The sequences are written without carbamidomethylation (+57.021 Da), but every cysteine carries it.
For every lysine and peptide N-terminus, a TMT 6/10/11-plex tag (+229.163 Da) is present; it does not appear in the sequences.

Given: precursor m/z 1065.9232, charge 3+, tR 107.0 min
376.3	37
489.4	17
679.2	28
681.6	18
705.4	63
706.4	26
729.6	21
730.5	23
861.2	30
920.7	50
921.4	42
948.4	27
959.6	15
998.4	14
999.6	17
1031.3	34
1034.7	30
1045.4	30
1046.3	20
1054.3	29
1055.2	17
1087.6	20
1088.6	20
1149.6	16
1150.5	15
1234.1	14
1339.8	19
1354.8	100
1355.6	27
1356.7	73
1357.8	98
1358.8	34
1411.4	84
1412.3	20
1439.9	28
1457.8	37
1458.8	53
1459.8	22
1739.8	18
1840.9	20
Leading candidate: APPPLPPVYSMETETPTAEDIQLLK
Confidence: 90%
Mods: only the fixed ones | Intensity explained: 37% | Bonds covered: 8 of 24 | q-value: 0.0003 | Source protein: Serine/threonine-protein phosphatase 2A 56 kDa regulatory subunit delta isoform (PPP2R5D, Q14738) | Taxon: Homo sapiens | Order not fixed by the main ion series: A1-L5, V8-E14, P16-A18, E19-I21, Q22-L23
Assigned peaks: 376.3: y1, 489.4: y2, 679.2: y10++, 705.4: b5, 706.4: b5 13C, 729.6: y11++, 730.5: y4, 861.2: b14-H2O++, 920.7: b15++, 1087.6: y7, 1149.6: y18++, 1339.8: y10-NH3, 1356.7: y10, 1439.9: y11-H2O or y24-NH3++, 1457.8: y11

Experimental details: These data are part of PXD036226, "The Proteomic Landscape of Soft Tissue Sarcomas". The sample material stems from Homo sapiens. Experimental condition: material: formalin-fixed paraffin-embedded tumour tissue; clinical group: soft tissue sarcoma; mixed: 10 sarcoma patient samples plus pooled reference; fraction: high-pH fraction 04. Digest: trypsin. The instrument was Orbitrap Fusion Lumos, and the fragmentation method was CID. MS2 resolution: low (0.5 m/z tolerance).